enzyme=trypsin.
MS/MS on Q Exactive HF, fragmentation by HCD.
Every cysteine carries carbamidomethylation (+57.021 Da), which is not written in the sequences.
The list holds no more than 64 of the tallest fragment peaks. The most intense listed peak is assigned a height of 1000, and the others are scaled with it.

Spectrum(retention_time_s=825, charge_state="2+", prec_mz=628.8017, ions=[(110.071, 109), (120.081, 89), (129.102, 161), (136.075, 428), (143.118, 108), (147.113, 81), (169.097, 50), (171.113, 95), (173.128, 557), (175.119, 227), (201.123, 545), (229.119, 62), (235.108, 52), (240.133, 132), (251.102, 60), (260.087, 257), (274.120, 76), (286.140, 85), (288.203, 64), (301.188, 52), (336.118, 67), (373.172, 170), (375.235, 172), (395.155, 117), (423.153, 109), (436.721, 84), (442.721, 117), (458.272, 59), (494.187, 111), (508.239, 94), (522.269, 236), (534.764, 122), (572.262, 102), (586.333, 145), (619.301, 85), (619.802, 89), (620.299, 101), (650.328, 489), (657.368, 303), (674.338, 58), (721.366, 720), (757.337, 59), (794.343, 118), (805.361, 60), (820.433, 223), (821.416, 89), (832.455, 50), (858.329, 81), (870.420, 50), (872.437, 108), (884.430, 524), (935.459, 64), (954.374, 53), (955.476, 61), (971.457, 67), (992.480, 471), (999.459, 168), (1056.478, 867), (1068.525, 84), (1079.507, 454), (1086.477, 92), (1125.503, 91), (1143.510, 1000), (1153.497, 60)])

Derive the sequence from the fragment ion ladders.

Neutral mass 1255.589 Da (precursor m/z 628.8017, 2+).

y fragments, read from the C-terminus, starting with one water and one proton (19.018):
y1 175.119: +156.101 = R
y2 288.203: +113.084 = L/I
y3 375.235: +87.032 = S
y4 522.269: +147.034 = M(+15.99)
y5 650.328: +128.059 = Q
y6 721.366: +71.038 = A
y7 884.430: +163.064 = Y
y8 999.459: +115.029 = D
y9 1056.478: +57.019 = G
y10 1143.510: +87.032 = S
MH+ exceeds the last y ion by 113.09, corresponding to L/I

Start at 1.007 (a proton) and follow the b series from the N-terminus:
b2 201.123: +200.116 = a gap (could be L/I + S, or T + V, in either order)
b4 373.172: +172.049 = a gap (could be D + G, in either order)

This spectrum was matched to ISGDYAQM[Oxidation]SLR, which has a computed mass of 1255.587 Da. Note that the steps do not separate L from I.

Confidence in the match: high
Fragment matches: 136.08 = Y immonium, 173.13 = a2, 175.12 = y1, 201.12 = b2, 235.11 = internal-YA, 240.13 = b3-H2O, 260.09 = internal-SGD, 288.20 = y2, 336.12 = internal-GDY, 373.17 = b4, 375.24 = y3, 423.15 = internal-SGDY, 442.72 = y7++, 458.27 = y4-CH4SO, 522.27 = y4, 572.26 = y10++, 586.33 = y5-CH4SO, 650.33 = y5, 657.37 = y6-CH4SO, 721.37 = y6, 820.43 = y7-CH4SO, 884.43 = y7, 935.46 = y8-CH4SO, 992.48 = y9-CH4SO, 999.46 = y8, 1056.48 = y9, 1079.51 = y10-CH4SO, 1125.50 = y10-H2O, 1143.51 = y10